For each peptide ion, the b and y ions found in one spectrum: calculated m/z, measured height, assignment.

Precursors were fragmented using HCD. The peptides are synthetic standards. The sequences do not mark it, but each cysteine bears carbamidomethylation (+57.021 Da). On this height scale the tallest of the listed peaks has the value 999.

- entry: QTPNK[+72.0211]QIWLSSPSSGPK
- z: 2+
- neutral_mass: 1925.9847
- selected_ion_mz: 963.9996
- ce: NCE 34
(147.1128 | 125) y1+
(230.1135 | 120) b2+
(244.1656 | 169) y2+
(301.1870 | 251) y3+
(388.2191 | 178) y4+
(441.2092 | 46) b4+
(572.3038 | 804) y6+
(641.3253 | 73) b5+
(659.3359 | 365) y7+
(746.3679 | 653) y8+
(769.3839 | 110) b6+
(859.4520 | 446) y9+
(1045.5312 | 999) y10+
(1158.6154 | 380) y11+
(1286.6740 | 128) y12+
(1697.8857 | 126) y15+

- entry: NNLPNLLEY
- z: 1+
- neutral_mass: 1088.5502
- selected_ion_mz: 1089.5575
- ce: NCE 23
(229.0931 | 30) b2+
(342.1772 | 60) b3+
(439.2299 | 20) b4+
(553.2729 | 30) b5+
(666.3569 | 250) b6+
(748.3876 | 999) y6+
(779.4410 | 370) b7+
(861.4716 | 130) y7+
(908.4836 | 290) b8+
(975.5146 | 20) y8+

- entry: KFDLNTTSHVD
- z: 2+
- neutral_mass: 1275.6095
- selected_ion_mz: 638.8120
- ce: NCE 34
(134.0448 | 118) y1+
(233.1132 | 352) y2+
(276.1707 | 294) b2+
(370.1721 | 999) y3+
(391.1976 | 352) b3+
(457.2041 | 441) y4+
(504.2816 | 147) b4+
(522.7591 | 617) b9++
(558.2518 | 206) y5+
(572.2933 | 118) b10++
(618.3246 | 88) b5+
(659.2995 | 235) y6+
(719.3723 | 88) b6+
(773.3424 | 294) y7+
(820.4199 | 147) b7+
(886.4265 | 235) y8+
(907.4520 | 823) b8+
(1001.4534 | 441) y9+
(1044.5109 | 235) b9+
(1148.5219 | 294) y10+

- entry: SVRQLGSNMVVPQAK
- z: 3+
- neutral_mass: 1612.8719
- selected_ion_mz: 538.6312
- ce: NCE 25
(147.1128 | 40) y1+
(187.1077 | 20) b2+
(218.1499 | 40) y2+
(222.1343 | 20) y4++
(271.6685 | 70) y5++
(321.2027 | 20) y6++
(343.2088 | 10) b3+
(346.2085 | 20) y3+
(364.7061 | 10) b7++
(386.7229 | 60) y7++
(421.7276 | 230) b8++
(443.2613 | 949) y4+
(443.7444 | 20) y8++
(471.2674 | 50) b4+
(487.2478 | 370) b9++
(536.7820 | 130) b10++
(542.3297 | 999) y5+
(584.3515 | 100) b5+
(641.3981 | 899) y6+
(714.3930 | 70) y13++
(728.4050 | 170) b7+
(772.4386 | 180) y7+
(842.4479 | 490) b8+
(886.4815 | 40) y8+
(973.4884 | 290) b9+
(1072.5568 | 80) b10+

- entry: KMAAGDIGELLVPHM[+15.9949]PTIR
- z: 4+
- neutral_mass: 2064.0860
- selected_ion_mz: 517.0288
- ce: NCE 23
(287.6363 | 20) b6++
(331.1798 | 20) b3+
(344.1783 | 10) b7++
(372.6891 | 40) b8++
(385.7025 | 130) y6++
(398.2339 | 70) y10+++
(434.2289 | 999) y7++
(437.2104 | 70) b9++
(459.2384 | 20) b5+
(460.2552 | 30) y12+++
(483.7631 | 430) y8++
(486.3035 | 40) y4+
(493.7524 | 70) b10++
(497.9499 | 30) y13+++
(540.3051 | 480) y9++
(550.2944 | 20) b11++
(574.2654 | 589) b6+
(596.8472 | 450) y10++
(633.3389 | 30) y5+
(648.3550 | 20) b13++
(661.3685 | 170) y11++
(687.3494 | 220) b7+
(689.8792 | 470) y12++
(744.3709 | 130) b8+
(770.3978 | 10) y6+
(867.4506 | 260) y7+
(873.4135 | 340) b9+
(966.5189 | 10) y8+
(986.4976 | 90) b10+
(1099.5817 | 20) b11+

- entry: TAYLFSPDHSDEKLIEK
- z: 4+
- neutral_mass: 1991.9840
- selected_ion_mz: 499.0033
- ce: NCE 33
(147.1128 | 315) y1+
(173.0921 | 515) b2+
(276.1554 | 347) y2+
(336.1554 | 221) b3+
(380.2342 | 53) y6++
(389.2395 | 200) y3+
(437.5577 | 53) y11+++
(449.2395 | 32) b4+
(466.5684 | 42) y12+++
(481.2637 | 63) y8++
(502.3235 | 126) y4+
(549.7931 | 505) y9++
(573.2859 | 53) b15+++
(607.3066 | 168) y10++
(630.4185 | 53) y5+
(655.8329 | 999) y11++
(699.3490 | 725) y12++
(759.4611 | 84) y6+
(772.8832 | 620) y13++
(829.4252 | 221) y14++
(874.4880 | 63) y7+
(961.5201 | 189) y8+
(1098.5790 | 84) y9+
(1213.6060 | 42) y10+
(1310.6587 | 32) y11+